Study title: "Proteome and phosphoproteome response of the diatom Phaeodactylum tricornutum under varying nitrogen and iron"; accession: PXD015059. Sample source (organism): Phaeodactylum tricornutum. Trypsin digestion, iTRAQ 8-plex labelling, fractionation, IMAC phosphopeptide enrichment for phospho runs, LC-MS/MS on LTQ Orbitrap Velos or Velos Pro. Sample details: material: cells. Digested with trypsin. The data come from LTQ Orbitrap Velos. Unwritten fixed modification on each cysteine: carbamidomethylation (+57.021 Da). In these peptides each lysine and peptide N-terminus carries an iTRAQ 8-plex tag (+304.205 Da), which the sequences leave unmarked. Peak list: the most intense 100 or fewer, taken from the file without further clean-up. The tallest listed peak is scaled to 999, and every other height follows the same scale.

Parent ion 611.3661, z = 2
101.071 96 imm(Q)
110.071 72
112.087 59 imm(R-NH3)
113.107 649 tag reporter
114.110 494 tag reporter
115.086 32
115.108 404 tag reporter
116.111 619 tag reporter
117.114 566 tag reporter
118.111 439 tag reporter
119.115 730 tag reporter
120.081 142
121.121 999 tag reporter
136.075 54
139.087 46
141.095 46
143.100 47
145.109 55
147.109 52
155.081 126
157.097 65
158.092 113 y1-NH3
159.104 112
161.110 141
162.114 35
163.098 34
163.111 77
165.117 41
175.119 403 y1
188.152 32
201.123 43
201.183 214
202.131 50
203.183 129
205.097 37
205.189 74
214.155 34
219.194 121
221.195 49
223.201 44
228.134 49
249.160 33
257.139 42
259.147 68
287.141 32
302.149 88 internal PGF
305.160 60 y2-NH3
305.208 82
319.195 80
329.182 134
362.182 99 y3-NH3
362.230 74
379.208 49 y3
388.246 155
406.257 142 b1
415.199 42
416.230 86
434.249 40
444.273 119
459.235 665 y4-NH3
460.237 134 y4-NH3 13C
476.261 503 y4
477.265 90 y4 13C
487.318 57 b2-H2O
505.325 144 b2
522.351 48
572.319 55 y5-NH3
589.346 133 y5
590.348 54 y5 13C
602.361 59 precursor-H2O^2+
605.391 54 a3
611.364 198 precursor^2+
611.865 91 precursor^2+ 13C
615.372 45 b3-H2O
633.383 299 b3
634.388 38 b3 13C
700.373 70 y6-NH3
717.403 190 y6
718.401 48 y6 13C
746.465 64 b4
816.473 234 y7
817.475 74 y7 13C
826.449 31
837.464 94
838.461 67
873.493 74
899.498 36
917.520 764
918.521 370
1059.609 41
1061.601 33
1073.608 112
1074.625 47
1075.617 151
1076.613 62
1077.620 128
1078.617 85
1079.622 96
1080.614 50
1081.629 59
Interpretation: TVQIPGFR
Certainty: 0.99
Modified residues: only the fixed ones
Mass error: -0.6 ppm
Share of listed intensity explained: 63%
Bonds covered: 6 of 7
Taxon: Phaeodactylum tricornutum